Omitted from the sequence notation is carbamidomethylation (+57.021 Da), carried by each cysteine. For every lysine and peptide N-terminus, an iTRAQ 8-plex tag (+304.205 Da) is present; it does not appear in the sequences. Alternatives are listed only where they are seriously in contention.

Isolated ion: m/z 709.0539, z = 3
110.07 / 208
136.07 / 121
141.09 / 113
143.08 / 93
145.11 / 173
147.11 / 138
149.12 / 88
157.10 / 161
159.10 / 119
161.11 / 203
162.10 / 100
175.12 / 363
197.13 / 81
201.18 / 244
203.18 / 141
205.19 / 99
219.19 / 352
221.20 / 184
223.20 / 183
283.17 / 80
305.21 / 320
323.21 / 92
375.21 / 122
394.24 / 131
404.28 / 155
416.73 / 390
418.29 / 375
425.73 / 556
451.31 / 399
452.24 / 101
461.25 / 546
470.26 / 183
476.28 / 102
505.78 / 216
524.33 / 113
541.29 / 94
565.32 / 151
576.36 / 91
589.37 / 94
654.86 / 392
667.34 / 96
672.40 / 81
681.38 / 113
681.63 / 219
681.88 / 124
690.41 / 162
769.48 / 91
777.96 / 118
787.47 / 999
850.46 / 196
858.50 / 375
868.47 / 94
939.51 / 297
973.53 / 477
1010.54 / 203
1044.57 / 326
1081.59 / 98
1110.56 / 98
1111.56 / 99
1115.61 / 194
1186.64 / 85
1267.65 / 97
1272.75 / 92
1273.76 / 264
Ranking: {"LM[+15.9949]TTTAAAADAPTLSLTR": "very high, 99%"}
Mods: oxidation on M2
Error: -0.2 ppm
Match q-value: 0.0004
Source protein: Uncharacterized protein (PHATRDRAFT_43322, B7FRV5)
Species: Phaeodactylum tricornutum
Precursor neutral mass: 2124.140 Da
Identified fragments: 175.12: y1; 305.21: intact tag; 394.24: y7++; 418.29: b1; 476.28: y4; 565.32: b2; 589.37: y5; 672.40: y6-H2O; 690.41: y6; 787.47: y7; 850.46: b5-H2O; 858.50: y8; 868.47: b5; 939.51: b6; 973.53: y9; 1010.54: b7; 1044.57: y10; 1081.59: b8; 1115.61: y11; 1186.64: y12; 1267.65: b10

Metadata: Derived from Phaeodactylum tricornutum. Sample details: material: cells. Protease for the digest: trypsin. Tandem mass spectra were obtained on LTQ Orbitrap Velos.